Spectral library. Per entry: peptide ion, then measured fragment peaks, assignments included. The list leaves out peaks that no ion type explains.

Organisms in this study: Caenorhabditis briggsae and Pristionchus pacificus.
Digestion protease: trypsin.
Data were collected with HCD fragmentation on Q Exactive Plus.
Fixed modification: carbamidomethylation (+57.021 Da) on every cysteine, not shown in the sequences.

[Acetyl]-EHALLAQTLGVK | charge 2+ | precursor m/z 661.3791
<pre>
(101.071; 12) <immonium Q>
(102.055; 11) <immonium E>
(110.072; 27) <immonium H>
(129.103; 32) <y1-H2O+>
(130.086; 14) <y1-NH3+>
(147.113; 41) <y1+>
(171.113; 22) <int(LG)>
(209.103; 22) <int(HA)>
(215.140; 11) <int(TL)>
(270.182; 21) <int(LGV)>
(281.126; 10) <a2+>
(291.109; 86) <b2-H2O+>
(303.203; 19) <y3+>
(309.119; 25) <b2+>
(362.146; 47) <b3-H2O+>
(380.157; 34) <b3+>
(475.228; 18) <b4-H2O+>
(493.245; 17) <b4+>
(575.851; 83) <y11++>
(606.331; 10) <b5+>
(645.394; 12) <y6+>
(652.374; 100) <p-H2O++>
(716.433; 48) <y7+>
(829.517; 49) <y8+>
(942.599; 59) <y9+>
(1013.637; 90) <y10+>
</pre>
ID confidence: high, 85%

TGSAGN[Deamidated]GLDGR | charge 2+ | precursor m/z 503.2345
<pre>
(74.061; 41) <a1+>
(86.097; 26) <immonium L/I>
(131.082; 49) <a2+>
(159.077; 92) <b2+>
(228.098; 39) <b3-H2O+>
(232.140; 40) <y2+>
(246.109; 39) <b3+>
(299.135; 27) <b4-H2O+>
(347.167; 13) <y3+>
(415.192; 20) <y9-H2O++>
(443.703; 9) <y10-H2O++>
(494.227; 17) <p-H2O++>
(517.273; 48) <y5+>
(632.300; 27) <y6+>
(689.322; 100) <y7+>
(760.360; 45) <y8+>
(847.391; 25) <y9+>
(904.407; 9) <y10+>
</pre>
ID confidence: very high, 99%

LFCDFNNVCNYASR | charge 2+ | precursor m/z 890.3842
<pre>
(133.043; 32) <immonium C(cam)>
(175.119; 16) <y1+>
(233.165; 62) <a2+>
(261.160; 31) <b2+>
(262.150; 31) <y2+>
(276.065; 28) <int(CD)>
(308.107; 8) <int(FC)>
(333.188; 37) <y3+>
(421.191; 18) <b3+>
(423.134; 25) <int(FCD)>
(496.252; 23) <y4+>
(536.219; 17) <b4+>
(610.294; 24) <y5+>
(655.293; 7) <a5+>
(683.285; 6) <b5+>
(751.299; 5) <y12-H2O++>
(751.795; 10) <y12-NH3++>
(752.299; 10) <y12-NH3++ 13C>
(760.307; 11) <y12++>
(770.326; 100) <y6+>
(780.307; 6) <b6-NH3+>
(869.394; 36) <y7+>
(881.875; 5) <p-NH3++>
(894.341; 7) <b7-NH3+>
(911.379; 5) <b7+>
(983.437; 41) <y8+>
(993.418; 6) <b8-NH3+>
(1010.439; 6) <b8+>
(1080.461; 8) <y9-NH3+>
(1097.482; 55) <y9+>
(1244.550; 30) <y10+>
(1342.547; 6) <y11-NH3+>
(1359.574; 38) <y11+>
(1502.581; 6) <y12-NH3+>
(1519.609; 34) <y12+>
</pre>
ID confidence: very high, 99%